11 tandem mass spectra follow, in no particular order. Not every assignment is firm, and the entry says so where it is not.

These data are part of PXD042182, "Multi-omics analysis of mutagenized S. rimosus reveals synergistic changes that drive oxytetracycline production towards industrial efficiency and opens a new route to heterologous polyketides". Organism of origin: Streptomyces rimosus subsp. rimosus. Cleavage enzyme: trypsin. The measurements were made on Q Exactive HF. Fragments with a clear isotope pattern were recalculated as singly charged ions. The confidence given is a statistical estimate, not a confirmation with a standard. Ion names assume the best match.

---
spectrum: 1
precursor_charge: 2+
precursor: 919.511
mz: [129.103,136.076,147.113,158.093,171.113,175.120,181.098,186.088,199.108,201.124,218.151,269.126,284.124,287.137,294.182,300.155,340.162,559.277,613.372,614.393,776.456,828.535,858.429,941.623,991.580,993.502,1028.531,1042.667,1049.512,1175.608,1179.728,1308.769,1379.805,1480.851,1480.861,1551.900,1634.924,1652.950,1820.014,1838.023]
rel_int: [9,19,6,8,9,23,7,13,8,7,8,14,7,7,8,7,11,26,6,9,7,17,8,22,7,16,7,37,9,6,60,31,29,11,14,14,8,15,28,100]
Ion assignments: 175.120 y1 +R, 614.393 y6, 828.535 y8 +TL, 941.623 y9 +L, 1042.667 y10 +T, 1179.728 y11 +H, 1308.769 y12 +E, 1379.805 y13 +A, 1480.851 y14 +T, 1551.900 y15 +A, 776.456 y15^2, 1652.950 y16 +T, 186.088 b2 +NA, 287.137 b3 +T, 1634.924 y16-H2O, 269.126 b3-H2O, 340.162 b4-H2O, 158.093 a2, 1838.023 prec
First choice: NATATAEHTLTLLLAAAR
Confidence: 0.99

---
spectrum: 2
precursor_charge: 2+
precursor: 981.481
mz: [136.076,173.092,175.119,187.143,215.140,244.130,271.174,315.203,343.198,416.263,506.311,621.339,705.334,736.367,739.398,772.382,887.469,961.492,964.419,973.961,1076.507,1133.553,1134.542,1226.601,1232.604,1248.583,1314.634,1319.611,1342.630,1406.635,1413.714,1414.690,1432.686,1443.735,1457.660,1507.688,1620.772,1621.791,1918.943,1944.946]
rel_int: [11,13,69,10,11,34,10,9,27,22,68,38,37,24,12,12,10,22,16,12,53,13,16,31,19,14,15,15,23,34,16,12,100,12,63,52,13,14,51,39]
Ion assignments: 175.119 y1 +R, 506.311 y4 +FAL, 621.339 y5 +D, 736.367 y6 +D, 1076.507 y10, 1232.604 y11 +R, 1432.686 y13 +AE, 215.140 b2 +TL, 1226.601 b12, 271.174 y2-NH3, 1414.690 y13-H2O, 187.143 a2
First choice: TLSLDAERPGADDDFALR
Confidence: 0.90

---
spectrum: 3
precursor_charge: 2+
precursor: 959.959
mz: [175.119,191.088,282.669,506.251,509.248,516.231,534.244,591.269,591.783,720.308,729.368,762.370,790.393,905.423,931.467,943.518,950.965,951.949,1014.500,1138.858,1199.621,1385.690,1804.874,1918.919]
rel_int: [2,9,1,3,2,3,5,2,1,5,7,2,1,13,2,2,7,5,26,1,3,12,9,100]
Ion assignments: 175.119 y1 +R, 729.368 y7, 1014.500 y10 +PST, 1199.621 y12 +GK, 1385.690 y14 +GE, 790.393 y16^2 +GH, 1804.874 y19 +PGA, 931.467 y20^2 +G, 534.244 b7, 591.269 b8 +G, 720.308 b9 +E, 905.423 b11 +GK, 516.231 b7-H2O, 506.251 a7, 950.965 prec-H2O^2, 1918.919 prec
First choice: GGPGAGHGEGKPSTPNASANR
Confidence: 0.90

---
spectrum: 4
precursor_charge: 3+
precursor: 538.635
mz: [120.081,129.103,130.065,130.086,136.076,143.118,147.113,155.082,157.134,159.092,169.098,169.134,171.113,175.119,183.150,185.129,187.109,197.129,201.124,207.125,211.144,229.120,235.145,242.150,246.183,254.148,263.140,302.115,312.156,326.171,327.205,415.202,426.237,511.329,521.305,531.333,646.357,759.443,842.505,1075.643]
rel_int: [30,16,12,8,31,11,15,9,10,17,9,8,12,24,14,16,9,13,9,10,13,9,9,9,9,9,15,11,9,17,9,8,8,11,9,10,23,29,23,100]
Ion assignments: 147.113 y1 +K, 246.183 y2 +V, 531.333 y4 +WV, 646.357 y5 +D, 759.443 y6 +I, 185.129 b2 +IA, 129.103 y1-H2O, 130.086 y1-NH3, 157.134 a2, 242.150 int(AVA), 415.202 int(IDW), 159.092 immonium W
First choice: IAVAASGADVIDWVVK
Confidence: 0.90

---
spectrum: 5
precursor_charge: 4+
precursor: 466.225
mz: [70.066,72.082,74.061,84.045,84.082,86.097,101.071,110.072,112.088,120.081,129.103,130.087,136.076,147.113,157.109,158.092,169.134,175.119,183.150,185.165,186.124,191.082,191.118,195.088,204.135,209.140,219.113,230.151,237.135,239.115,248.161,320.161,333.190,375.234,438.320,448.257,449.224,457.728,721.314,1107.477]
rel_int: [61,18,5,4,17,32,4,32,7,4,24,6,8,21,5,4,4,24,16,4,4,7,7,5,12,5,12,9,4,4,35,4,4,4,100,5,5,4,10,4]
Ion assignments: 175.119 y1 +R, 375.234 y3 +LS, 1107.477 b11, 157.109 y1-H2O, 158.092 y1-NH3, 101.071 a2, 70.066 immonium P, 84.045 immonium E-H2O, 86.097 immonium L/I, 110.072 immonium H, 112.088 immonium R-NH3
First choice: GAAEHERPSDGPAPDLSR
Confidence: 0.60

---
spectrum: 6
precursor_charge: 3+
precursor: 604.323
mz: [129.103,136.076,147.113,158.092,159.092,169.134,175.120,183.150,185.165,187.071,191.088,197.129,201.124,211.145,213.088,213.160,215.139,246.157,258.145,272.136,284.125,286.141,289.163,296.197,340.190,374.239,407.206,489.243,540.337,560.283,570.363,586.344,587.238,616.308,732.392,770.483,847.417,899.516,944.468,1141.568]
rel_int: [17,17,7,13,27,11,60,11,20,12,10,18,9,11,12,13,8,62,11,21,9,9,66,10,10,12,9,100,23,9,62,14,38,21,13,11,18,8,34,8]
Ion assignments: 147.113 y1 +K, 374.239 y3 +VQ, 570.363 y5 +PV, 770.483 y7 +TV, 899.516 y8 +E, 286.141 b3 +GDL, 129.103 y1-H2O, 258.145 a3
First choice: GDLGVEMPLETVPVVQK
Confidence: 0.90

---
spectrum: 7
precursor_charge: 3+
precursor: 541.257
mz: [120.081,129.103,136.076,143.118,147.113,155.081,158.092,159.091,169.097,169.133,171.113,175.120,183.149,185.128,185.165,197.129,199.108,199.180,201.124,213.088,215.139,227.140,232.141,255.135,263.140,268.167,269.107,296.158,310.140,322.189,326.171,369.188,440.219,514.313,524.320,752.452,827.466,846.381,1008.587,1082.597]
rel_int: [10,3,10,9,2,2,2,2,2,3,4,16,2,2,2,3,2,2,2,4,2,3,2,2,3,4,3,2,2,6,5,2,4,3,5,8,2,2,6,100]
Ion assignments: 175.120 y1 +R, 232.141 y2 +G, 846.381 y7, 158.092 y1-NH3, 201.124 a2, 120.081 immonium F
First choice: VEELTGFPEC(+57.02)LDGR
Confidence: 0.60

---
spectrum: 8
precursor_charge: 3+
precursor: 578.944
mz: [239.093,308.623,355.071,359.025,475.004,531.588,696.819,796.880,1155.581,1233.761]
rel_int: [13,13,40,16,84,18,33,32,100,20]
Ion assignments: 696.819 y11^2, 796.880 y13^2 +TV, 531.588 y13^3
First choice: AATVQTHC(+57.02)HQHAVM(+15.99)K
Confidence: 0.60

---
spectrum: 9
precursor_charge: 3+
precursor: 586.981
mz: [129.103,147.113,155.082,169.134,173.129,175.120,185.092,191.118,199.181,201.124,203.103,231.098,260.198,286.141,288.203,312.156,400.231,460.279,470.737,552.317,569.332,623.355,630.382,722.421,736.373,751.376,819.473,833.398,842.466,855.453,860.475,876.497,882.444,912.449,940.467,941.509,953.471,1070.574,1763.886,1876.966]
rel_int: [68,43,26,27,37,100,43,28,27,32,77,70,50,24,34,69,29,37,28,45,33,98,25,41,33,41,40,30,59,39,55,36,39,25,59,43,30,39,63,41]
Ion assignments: 175.120 y1 +R, 552.317 y4 +TLY, 623.355 y5 +A, 722.421 y6 +V, 819.473 y7 +P, 876.497 y8 +G, 736.373 b6, 940.467 b8 +FG, 470.737 b8^2
First choice: IHREEAFGPVATLYR
Confidence: 0.99

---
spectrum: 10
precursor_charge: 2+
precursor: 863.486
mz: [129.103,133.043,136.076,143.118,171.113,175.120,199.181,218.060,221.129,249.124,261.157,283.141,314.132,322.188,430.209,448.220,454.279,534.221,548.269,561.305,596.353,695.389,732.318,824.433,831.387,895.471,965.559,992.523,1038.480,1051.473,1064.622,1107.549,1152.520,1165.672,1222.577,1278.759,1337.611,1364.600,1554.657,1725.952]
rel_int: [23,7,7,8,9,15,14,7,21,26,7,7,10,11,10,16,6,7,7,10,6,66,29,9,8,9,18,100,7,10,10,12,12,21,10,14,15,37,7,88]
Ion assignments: 454.279 y4, 596.353 y6 +AA, 965.559 y10, 1064.622 y11 +V, 1165.672 y12 +T, 1278.759 y13 +L, 448.220 b4, 561.305 b5 +L, 129.103 y1-H2O, 283.141 b3-H2O, 430.209 b4-H2O
First choice: GDKFLTVANALAAHVAK
Confidence: 0.90

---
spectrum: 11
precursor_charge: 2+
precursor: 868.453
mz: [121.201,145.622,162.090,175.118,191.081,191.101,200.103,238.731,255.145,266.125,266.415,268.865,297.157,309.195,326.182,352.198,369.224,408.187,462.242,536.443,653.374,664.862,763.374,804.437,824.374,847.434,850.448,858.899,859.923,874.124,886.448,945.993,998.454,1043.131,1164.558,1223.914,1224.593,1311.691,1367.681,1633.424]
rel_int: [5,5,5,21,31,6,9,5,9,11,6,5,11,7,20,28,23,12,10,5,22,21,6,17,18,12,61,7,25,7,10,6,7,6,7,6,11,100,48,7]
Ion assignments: 175.118 y1 +R, 369.224 y3 +PP, 850.448 y7, 664.862 y11^2, 408.187 b4, 886.448 b8, 1367.681 b12, 255.145 y2-NH3, 352.198 y3-NH3, 1311.691 y11-NH3, 191.081 b2-H2O, 200.103 int(AQ), 297.157 int(PAQ)
First choice: (-17.03)-QPAQPPQRPQQQPPR
Confidence: 0.90